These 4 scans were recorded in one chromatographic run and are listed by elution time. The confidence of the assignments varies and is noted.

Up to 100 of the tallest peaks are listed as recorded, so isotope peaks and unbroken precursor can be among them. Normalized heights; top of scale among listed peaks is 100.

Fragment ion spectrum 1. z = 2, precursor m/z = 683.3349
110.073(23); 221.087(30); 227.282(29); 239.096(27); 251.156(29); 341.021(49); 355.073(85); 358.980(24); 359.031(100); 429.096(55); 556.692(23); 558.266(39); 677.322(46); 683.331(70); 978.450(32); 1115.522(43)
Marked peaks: 110.07 imm(H); 558.27 y(9)^2+; 677.32 y(5); 683.33 p^2+; 978.45 y(8); 1115.52 y(9)
Suggested sequence: HLHSVDHNHNR
Est. probability: 0.85
Lower-ranked matches: anything else - 0.15
Error: +7.8 ppm
From protein: A-kinase anchor protein 8 (AKAP8, O43823)
Observed mass: 1364.655 Da

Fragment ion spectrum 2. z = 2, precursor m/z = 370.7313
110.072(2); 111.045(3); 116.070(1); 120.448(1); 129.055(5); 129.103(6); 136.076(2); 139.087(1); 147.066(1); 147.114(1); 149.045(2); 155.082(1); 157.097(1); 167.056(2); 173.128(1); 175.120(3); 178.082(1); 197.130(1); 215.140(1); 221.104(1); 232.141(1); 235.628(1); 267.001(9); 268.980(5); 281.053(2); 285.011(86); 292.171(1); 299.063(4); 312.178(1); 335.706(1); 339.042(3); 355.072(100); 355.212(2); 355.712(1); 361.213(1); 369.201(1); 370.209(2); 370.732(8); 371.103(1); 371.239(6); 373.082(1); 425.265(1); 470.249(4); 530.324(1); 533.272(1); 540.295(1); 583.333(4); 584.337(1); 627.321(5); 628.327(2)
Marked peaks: none made
Suggested sequence: not identified
Observed mass: 739.448 Da

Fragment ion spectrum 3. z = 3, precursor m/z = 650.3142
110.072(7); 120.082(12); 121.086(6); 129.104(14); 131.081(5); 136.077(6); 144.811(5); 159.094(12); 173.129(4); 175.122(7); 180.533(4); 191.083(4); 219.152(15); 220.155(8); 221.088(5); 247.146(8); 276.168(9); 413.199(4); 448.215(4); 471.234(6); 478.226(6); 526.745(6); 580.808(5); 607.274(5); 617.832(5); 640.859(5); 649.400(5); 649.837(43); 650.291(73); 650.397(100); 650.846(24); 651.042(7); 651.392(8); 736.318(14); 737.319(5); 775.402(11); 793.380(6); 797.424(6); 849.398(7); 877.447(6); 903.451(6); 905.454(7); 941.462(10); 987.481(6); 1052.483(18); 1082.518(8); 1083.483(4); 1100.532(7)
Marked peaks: 175.12 y(1); 276.17 y(2); 478.23 y(4); 607.27 y(5); 736.32 y(6); 737.32 y(6) isotope; 797.42 b(7); 849.40 y(7); 1082.52 b(10)-H2O; 1100.53 b(10)
Suggested sequence: LRPISDDSESIEESDTR
Est. probability: 0.90
Error: +9.5 ppm
From protein: Centromere protein U (CENPU, Q71F23)
Observed mass: 1947.921 Da

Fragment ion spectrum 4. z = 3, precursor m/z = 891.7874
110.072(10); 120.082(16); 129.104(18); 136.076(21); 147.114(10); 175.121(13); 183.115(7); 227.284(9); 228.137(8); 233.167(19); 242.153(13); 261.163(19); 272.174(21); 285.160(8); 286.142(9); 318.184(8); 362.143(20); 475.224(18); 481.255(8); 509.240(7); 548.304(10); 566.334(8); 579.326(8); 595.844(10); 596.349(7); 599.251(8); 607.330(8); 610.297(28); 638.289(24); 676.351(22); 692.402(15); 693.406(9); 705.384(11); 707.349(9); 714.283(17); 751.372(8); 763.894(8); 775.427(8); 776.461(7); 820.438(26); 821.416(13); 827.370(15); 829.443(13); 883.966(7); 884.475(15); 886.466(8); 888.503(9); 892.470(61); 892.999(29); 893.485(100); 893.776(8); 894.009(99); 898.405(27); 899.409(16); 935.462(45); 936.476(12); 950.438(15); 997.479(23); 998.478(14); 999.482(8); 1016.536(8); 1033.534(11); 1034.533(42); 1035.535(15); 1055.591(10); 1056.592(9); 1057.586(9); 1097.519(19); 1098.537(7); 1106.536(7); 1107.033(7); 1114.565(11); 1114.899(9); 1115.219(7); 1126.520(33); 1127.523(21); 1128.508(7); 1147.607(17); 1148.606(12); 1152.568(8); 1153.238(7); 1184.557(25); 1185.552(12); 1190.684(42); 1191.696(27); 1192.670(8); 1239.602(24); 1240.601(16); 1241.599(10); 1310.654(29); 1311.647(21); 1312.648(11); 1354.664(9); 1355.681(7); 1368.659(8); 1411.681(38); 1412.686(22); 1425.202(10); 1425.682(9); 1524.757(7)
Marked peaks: none made
Suggested sequence: no confident match
Observed mass: 2672.340 Da

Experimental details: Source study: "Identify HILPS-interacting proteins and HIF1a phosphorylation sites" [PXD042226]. Sampled organism(s): Homo sapiens. Sample details: material: RNA pull-down eluate; treatment: bait: biotinylated sense HILPS RNA. Protease used: trypsin. Which instrument and fragmentation? Q Exactive and HCD.